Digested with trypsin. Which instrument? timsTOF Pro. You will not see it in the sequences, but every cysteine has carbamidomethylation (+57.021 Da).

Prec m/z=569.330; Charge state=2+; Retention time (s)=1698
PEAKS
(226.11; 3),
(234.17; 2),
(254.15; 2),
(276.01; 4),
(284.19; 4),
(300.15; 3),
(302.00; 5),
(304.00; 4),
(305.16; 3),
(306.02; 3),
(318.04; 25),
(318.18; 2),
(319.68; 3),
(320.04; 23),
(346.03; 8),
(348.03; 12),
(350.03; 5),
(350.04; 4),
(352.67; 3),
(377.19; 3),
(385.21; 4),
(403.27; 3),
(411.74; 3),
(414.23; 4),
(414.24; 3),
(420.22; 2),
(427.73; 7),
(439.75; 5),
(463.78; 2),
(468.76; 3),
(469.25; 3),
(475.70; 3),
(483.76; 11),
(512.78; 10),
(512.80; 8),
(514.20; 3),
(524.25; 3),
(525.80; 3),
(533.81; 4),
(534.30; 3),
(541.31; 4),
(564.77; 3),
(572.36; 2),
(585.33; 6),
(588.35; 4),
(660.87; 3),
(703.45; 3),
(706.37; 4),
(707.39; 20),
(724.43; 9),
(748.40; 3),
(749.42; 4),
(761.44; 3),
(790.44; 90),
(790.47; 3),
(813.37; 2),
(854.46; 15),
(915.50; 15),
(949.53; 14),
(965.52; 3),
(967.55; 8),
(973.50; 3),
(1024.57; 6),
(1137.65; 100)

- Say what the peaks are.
  1137.65: precursor, 707.39: y7, 854.46: y8, 949.53: b9, 724.43: b6, 967.55: y9, 512.80: y10^2, 427.73: y8^2, 1024.57: y10, 439.75: b8^2, 414.23: y5, 284.19: b3

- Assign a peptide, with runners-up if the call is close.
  {"LGLFHRPGAVA": 0.99}

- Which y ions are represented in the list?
  y5, y7, y8, y9 and y10.

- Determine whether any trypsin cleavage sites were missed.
  No missed cleavages.

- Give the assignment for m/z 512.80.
  The peak at m/z 512.80 is the ion y10^2, which here means the last 10 residues (GLFHRPGAVA), charge 2+.